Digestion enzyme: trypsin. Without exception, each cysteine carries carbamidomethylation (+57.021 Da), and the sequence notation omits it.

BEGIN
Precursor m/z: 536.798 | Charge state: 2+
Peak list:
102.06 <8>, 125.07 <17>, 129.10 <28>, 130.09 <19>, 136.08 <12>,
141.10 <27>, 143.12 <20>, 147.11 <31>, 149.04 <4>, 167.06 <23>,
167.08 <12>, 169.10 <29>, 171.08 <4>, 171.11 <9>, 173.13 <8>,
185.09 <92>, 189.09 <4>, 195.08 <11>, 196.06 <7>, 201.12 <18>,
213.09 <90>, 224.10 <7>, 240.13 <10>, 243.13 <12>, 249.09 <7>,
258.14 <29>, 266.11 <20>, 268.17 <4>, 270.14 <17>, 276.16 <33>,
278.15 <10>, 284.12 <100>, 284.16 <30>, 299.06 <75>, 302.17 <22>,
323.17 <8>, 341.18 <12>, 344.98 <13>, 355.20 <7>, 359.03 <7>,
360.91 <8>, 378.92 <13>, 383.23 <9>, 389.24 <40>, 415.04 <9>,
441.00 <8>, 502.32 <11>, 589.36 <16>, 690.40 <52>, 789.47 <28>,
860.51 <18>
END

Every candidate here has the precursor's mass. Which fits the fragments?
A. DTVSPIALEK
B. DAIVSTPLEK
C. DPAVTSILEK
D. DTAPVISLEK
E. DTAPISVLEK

It is C, DPAVTSILEK. b and y ions matched: 3 for A, 3 for B, 10 for C, 4 for D and 3 for E.

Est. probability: 0.99
Assigned peaks: [(147.11, "y1 +K"), (276.16, "y2 +E"), (389.24, "y3 +L"), (502.32, "y4 +I"), (589.36, "y5 +S"), (690.40, "y6 +T"), (789.47, "y7 +V"), (860.51, "y8 +A"), (213.09, "b2 +DP"), (284.12, "b3 +A"), (129.10, "y1-H2O"), (130.09, "y1-NH3"), (258.14, "y2-H2O"), (195.08, "b2-H2O"), (266.11, "b3-H2O"), (185.09, "a2"), (141.10, "int(PA-CO)"), (143.12, "int(AV-CO)"), (169.10, "int(PA)"), (171.08, "int(TS-H2O)"), (171.11, "int(AV)"), (173.13, "int(VT-CO)"), (189.09, "int(TS)"), (201.12, "int(VT)"), (243.13, "int(LE)"), (268.17, "int(PAV)"), (284.16, "int(TSI-H2O)"), (302.17, "int(TSI)"), (102.06, "immonium E")]